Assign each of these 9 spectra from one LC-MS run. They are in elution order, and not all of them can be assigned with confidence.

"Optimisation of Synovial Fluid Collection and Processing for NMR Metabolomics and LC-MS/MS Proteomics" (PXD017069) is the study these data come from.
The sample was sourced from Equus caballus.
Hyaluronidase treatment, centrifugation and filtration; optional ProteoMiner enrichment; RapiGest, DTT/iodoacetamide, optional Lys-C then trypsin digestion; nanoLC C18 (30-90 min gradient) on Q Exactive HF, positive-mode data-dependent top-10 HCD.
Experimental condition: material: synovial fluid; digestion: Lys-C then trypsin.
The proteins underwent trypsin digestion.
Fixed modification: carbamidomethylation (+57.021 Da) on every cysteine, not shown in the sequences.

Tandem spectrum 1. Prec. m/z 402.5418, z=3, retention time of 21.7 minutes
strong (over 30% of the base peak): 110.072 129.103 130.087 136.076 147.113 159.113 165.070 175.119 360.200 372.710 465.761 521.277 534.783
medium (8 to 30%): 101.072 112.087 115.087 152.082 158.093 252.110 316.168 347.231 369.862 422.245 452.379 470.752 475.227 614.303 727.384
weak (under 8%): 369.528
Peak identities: 101.072 immonium Q | 112.087 immonium R-NH3 | 158.093 y(1)-NH3 | 175.119 y(1) | 316.168 y(5)++ | 360.200 y(3) | 372.710 y(6)++ | 422.245 y(7)++ | 465.761 y(8)++ | 475.227 y(4) | 521.277 y(9)-NH3++ | 614.303 y(5)-NH3 | 727.384 y(6)-NH3
Match: M(+15.99)QSVLRDNAR
Confidence in the match: very high, 99%
Other contenders: nothing close
Molecular formula: C47H84N18O17S
Taxon: Equus caballus
Precursor neutral mass: 1204.604 Da

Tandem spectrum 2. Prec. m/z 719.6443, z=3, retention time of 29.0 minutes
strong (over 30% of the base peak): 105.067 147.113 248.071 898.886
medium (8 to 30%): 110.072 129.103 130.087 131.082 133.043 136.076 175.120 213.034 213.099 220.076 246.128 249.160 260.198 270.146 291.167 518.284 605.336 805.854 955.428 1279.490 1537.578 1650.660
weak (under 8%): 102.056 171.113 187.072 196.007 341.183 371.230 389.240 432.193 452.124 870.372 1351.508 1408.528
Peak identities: 102.056 immonium E | 129.103 y(1)-H2O | 130.087 y(1)-NH3 | 133.043 immonium C(cam) | 147.113 y(1) | 171.113 internal-IG | 187.072 internal-GE | 220.076 a(2) | 248.071 b(2) | 260.198 y(2) | 371.230 y(3)-H2O | 389.240 y(3) | 518.284 y(4) | 805.854 y(13)++ | 870.372 y(14)++ | 898.886 y(15)++ | 955.428 y(16)++
Match: SCIGETSESRQCEDEELK
Confidence in the match: high, 90%
Other contenders: nothing close
Molecular formula: C83H137N25O38S2
Taxon: Equus caballus
Precursor neutral mass: 2155.911 Da

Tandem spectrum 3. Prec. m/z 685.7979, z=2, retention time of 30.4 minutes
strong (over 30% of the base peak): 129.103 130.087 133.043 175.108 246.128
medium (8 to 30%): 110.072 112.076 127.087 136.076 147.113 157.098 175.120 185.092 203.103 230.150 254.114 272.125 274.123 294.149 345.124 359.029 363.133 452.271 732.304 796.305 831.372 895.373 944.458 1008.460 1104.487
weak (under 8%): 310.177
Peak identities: 129.103 y(1)-H2O | 130.087 y(1)-NH3 | 133.043 immonium C(cam) | 147.113 y(1) | 175.108 a(2) | 185.092 b(2)-H2O | 203.103 b(2) | 230.150 y(2)-CH4SO | 294.149 y(2) | 345.124 b(3)-H2O | 363.133 b(3) | 732.304 y(6)-CH4SO | 796.305 y(6) | 831.372 y(7)-CH4SO | 895.373 y(7) | 944.458 y(8)-CH4SO | 1008.460 y(8) | 1104.487 y(9)-CH4SO
Match: TTCLVDEEEM(+15.99)K
Confidence in the match: very high, 99%
Other contenders: nothing close
Molecular formula: C54H91N13O24S2
Taxon: Equus caballus
Precursor neutral mass: 1369.581 Da

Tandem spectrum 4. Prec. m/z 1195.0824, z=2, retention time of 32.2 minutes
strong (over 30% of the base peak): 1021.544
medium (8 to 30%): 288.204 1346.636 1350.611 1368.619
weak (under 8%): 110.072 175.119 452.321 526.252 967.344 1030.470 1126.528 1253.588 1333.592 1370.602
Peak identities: 175.119 y(1) | 288.204 y(2) | 1021.544 y(8) | 1350.611 b(12)-H2O | 1368.619 b(12)
Match: TKSIFNSAMQEMEVYVENIR
Confidence in the match: low, 60%
Other contenders: nothing close
Precursor neutral mass: 2388.150 Da

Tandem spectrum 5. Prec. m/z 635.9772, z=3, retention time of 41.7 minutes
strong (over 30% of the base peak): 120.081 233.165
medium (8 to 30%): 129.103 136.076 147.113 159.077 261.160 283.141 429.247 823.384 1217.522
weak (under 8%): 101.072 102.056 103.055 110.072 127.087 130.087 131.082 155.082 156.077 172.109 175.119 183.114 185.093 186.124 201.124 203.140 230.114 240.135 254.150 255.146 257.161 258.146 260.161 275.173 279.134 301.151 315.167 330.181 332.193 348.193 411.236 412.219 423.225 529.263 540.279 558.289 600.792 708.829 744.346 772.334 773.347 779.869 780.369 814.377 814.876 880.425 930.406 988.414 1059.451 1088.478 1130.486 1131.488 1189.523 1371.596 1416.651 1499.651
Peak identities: 101.072 immonium Q | 102.056 immonium E | 120.081 immonium F | 127.087 internal-PG-CO | 129.103 y(1)-H2O | 130.087 y(1)-NH3 | 131.082 internal-SA-CO | 147.113 y(1) | 155.082 internal-PG | 159.077 internal-SA | 183.114 internal-LS-H2O | 201.124 internal-LS | 230.114 internal-SAA | 233.165 a(2) | 257.161 y(2)-H2O | 258.146 y(2)-NH3 | 261.160 b(2) | 275.173 y(2) | 283.141 internal-PGQ | 315.167 y(3)-NH3 | 330.181 b(3)-H2O | 332.193 y(3) | 348.193 b(3) | 411.236 y(4)-H2O | 412.219 y(4)-NH3 | 429.247 y(4) | 540.279 y(5)-H2O | 558.289 y(5) | 600.792 y(10)++ | 708.829 y(12)++ | 744.346 y(13)++ | 779.869 y(14)++ | 780.369 y(14)++ 13C | 814.377 y(15)-H2O++ | 814.876 y(15)-NH3++ | 823.384 y(15)++ | 1416.651 y(12)
Match: FLSAATDGNRWEEPGQK
Confidence in the match: very high, 99%
Other contenders: nothing close
Molecular formula: C83H124N24O28
Taxon: Equus caballus
Precursor neutral mass: 1904.910 Da

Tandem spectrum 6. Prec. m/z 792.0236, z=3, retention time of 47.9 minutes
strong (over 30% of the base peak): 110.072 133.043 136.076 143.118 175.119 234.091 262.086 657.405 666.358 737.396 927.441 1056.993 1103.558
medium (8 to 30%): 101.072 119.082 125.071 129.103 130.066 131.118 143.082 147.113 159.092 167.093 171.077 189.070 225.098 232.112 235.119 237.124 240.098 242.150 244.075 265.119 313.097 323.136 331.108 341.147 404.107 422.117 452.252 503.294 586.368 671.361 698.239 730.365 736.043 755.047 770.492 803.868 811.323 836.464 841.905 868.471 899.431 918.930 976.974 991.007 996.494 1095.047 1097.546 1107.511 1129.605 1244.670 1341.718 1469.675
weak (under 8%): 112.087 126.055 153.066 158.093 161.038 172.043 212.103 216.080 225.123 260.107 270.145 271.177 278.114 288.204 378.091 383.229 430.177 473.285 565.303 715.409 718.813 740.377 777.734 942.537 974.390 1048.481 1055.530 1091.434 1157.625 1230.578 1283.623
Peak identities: 101.072 immonium Q | 112.087 immonium R-NH3 | 133.043 a(1) | 136.076 immonium Y | 158.093 y(1)-NH3 | 159.092 immonium W | 175.119 y(1) | 232.112 internal-CV-CO | 234.091 a(2) | 242.150 internal-QL | 244.075 b(2)-H2O | 260.107 internal-CV | 262.086 b(2) | 271.177 y(2)-NH3 | 288.204 y(2) | 404.107 b(3)-H2O | 422.117 b(3) | 503.294 y(4) | 666.358 y(5) | 737.396 y(6) | 836.464 y(7) | 841.905 y(14)++ | 918.930 y(16)-NH3++ | 927.441 y(16)++ | 976.974 y(17)++ | 996.494 y(8) | 1048.481 y(18)-NH3++ | 1056.993 y(18)++ | 1091.434 b(10) | 1097.546 y(9) | 1107.511 y(19)++ | 1283.623 y(10) | 1469.675 y(12)
Match: CTCVGNGRGEWTCVAYSQLR
Confidence in the match: very high, 99%
Other contenders: nothing close
Molecular formula: C97H152N32O32S3
Taxon: Equus caballus
Precursor neutral mass: 2373.049 Da

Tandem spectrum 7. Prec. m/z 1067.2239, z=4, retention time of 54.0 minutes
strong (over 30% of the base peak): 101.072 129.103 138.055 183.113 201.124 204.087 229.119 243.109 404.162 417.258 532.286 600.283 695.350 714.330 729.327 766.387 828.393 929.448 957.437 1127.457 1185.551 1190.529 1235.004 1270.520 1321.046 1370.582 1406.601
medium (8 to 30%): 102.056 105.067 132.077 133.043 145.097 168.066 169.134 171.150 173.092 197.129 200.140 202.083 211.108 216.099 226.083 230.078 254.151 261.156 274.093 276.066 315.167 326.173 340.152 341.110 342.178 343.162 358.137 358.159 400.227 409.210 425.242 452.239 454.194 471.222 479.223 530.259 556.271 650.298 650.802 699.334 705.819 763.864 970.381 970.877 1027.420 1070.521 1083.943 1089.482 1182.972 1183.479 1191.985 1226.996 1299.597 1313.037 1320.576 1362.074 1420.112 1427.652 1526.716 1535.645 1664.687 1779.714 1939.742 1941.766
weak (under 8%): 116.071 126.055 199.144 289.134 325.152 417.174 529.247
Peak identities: 101.072 immonium Q | 102.056 immonium E | 129.103 y(1)-H2O | 133.043 immonium C(cam) | 145.097 internal-TA-CO | 169.134 internal-PV-CO | 171.150 internal-VV-CO | 173.092 internal-TA | 183.113 internal-VT-H2O | 197.129 internal-PV | 199.144 internal-VV | 201.124 internal-VT | 202.083 internal-SN | 211.108 internal-VE-H2O | 216.099 internal-SQ | 229.119 internal-VE | 230.078 internal-DN | 243.109 internal-NQ | 261.156 y(2) | 276.066 internal-CD | 289.134 b(2) | 315.167 internal-SNI | 326.173 internal-PVE | 340.152 internal-EVE-H2O | 342.178 internal-NQV | 343.162 internal-LDN | 358.137 internal-DNQ | 358.159 internal-EVE | 404.162 b(3) | 417.174 internal-SQSN | 417.258 y(3) | 425.242 internal-PVEV | 471.222 internal-LDNQ | 479.223 b(8)++ | 532.286 y(4) | 600.283 b(5) | 650.298 b(11)++ | 650.802 b(11)++ 13C | 695.350 y(5) | 705.819 b(12)-NH3++ | 714.330 b(12)++ | 729.327 b(6) | 763.864 b(13)++ | 766.387 y(6) | 828.393 b(7) | 929.448 y(7) | 957.437 b(8) | 970.381 y(15)++ | 970.877 y(15)++ 13C | 1070.521 b(9) | 1083.943 y(17)++ | 1089.482 y(8) | 1127.457 y(18)++ | 1182.972 y(19)-NH3++ | 1183.479 y(19)-NH3++ 13C | 1185.551 b(10) | 1190.529 y(9) | 1235.004 y(20)++ | 1270.520 y(21)++ | 1299.597 b(11) | 1321.046 y(22)++ | 1362.074 y(23)-NH3++ | 1370.582 y(23)++ | 1406.601 y(11) | 1420.112 y(24)++ | 1427.652 b(12) | 1526.716 b(13) | 1535.645 y(12) | 1664.687 y(13) | 1779.714 y(14) | 1939.742 y(15)
Match: KCDPVEVELDNQVVTASQSNICDEESETCYAYDRNK
Confidence in the match: very high, 99%
Other contenders: nothing close
Molecular formula: C174H273N49O70S3
Precursor neutral mass: 4264.866 Da

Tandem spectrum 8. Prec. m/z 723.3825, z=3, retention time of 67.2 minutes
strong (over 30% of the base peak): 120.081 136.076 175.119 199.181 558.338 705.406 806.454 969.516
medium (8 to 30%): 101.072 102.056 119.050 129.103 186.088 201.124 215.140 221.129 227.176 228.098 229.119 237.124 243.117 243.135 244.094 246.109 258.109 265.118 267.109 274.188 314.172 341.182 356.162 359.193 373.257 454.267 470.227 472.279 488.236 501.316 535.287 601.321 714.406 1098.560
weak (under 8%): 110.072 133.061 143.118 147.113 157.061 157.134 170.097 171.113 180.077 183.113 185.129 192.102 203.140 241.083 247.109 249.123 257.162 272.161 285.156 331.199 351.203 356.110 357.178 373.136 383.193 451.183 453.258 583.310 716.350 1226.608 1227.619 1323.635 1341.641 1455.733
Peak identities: 101.072 immonium Q | 102.056 immonium E | 120.081 immonium F | 136.076 immonium Y | 157.134 internal-AL-CO | 175.119 y(1) | 183.113 internal-IS-H2O | 185.129 internal-AL | 186.088 internal-GQ | 199.181 a(2) | 201.124 internal-IS | 215.140 internal-LE-CO | 221.129 internal-TF-CO | 227.176 b(2) | 228.098 internal-SSA-H2O | 229.119 internal-LD | 237.124 internal-YT-CO | 243.135 internal-LE | 244.094 internal-DQ | 246.109 internal-SSA | 247.109 internal-YT-H2O | 249.123 internal-TF | 257.162 y(2)-NH3 | 258.109 internal-QE | 265.118 internal-YT | 272.161 internal-SAL | 274.188 y(2) | 285.156 internal-GQV | 314.172 internal-ALE | 357.178 internal-LDQ | 359.193 internal-ISSA | 373.136 internal-DQE | 373.257 y(3) | 454.267 b(5)-H2O | 472.279 b(5) | 501.316 y(4) | 558.338 y(5) | 705.406 y(6) | 714.406 b(7) | 806.454 y(7) | 969.516 y(8) | 1098.560 y(9) | 1226.608 y(10) | 1227.619 y(10) 13C | 1323.635 y(11)-H2O | 1341.641 y(11)
Match: LISSALELDQEYTFGQVVR
Confidence in the match: high, 95%
Other contenders: nothing close
Molecular formula: C97H154N24O32
Taxon: Equus caballus
Precursor neutral mass: 2167.126 Da

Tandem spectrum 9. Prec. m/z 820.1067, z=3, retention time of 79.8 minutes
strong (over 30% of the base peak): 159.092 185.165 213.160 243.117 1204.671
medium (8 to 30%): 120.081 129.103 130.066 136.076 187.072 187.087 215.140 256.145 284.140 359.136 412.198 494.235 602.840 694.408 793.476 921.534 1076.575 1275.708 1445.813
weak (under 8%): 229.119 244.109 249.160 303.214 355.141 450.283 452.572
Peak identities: 120.081 immonium F | 129.103 y(1)-H2O | 159.092 immonium W | 185.165 a(2) | 187.072 internal-EG | 213.160 b(2) | 229.119 internal-VE | 244.109 internal-GW | 256.145 internal-PW-CO | 284.140 internal-PW | 303.214 y(2) | 359.136 internal-GWD | 412.198 internal-PWQ | 450.283 y(3) | 602.840 y(9)++ | 694.408 y(5) | 793.476 y(6) | 921.534 y(7) | 1204.671 y(9) | 1275.708 y(10) | 1445.813 y(12)
Match: IVEGWDAELGLAPWQVMIFRK
Confidence in the match: high, 90%
Other contenders: nothing close
Molecular formula: C116H176N28O29S
Taxon: Equus caballus
Precursor neutral mass: 2457.298 Da